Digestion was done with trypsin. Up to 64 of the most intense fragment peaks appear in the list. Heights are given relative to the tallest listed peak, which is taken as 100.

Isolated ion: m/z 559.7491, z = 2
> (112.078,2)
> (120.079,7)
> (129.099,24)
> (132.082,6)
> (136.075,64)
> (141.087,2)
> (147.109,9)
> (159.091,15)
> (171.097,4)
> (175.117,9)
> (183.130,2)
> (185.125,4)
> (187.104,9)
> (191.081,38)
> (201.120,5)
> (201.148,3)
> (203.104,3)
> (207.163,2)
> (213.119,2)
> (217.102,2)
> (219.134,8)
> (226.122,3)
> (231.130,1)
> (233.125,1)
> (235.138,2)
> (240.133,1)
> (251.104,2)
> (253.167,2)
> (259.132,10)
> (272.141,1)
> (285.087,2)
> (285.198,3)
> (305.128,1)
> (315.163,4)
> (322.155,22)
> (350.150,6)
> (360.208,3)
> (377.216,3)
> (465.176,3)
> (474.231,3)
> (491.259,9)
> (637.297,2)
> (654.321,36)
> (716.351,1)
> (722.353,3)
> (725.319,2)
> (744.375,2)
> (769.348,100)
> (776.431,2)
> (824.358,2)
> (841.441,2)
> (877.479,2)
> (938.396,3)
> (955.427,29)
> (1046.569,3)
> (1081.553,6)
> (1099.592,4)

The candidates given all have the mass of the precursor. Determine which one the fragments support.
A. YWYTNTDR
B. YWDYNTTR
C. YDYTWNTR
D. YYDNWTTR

B: YWDYNTTR. Matched ions (b and y): 4 for A, 8 for B, 2 for C and 3 for D.

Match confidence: 0.99
Peak assignments: y1 = 175.117 | y3 = 377.216 | y4 = 491.259 | y5 = 654.321 | y6 = 769.348 | y7 = 955.427 | b2 = 350.150 | b3 = 465.176 | y4-NH3 = 474.231 | y5-NH3 = 637.297 | y7-NH3 = 938.396 | a2 = 322.155 | int. TT = 203.104 | imm(Y) = 136.075 | imm(W) = 159.091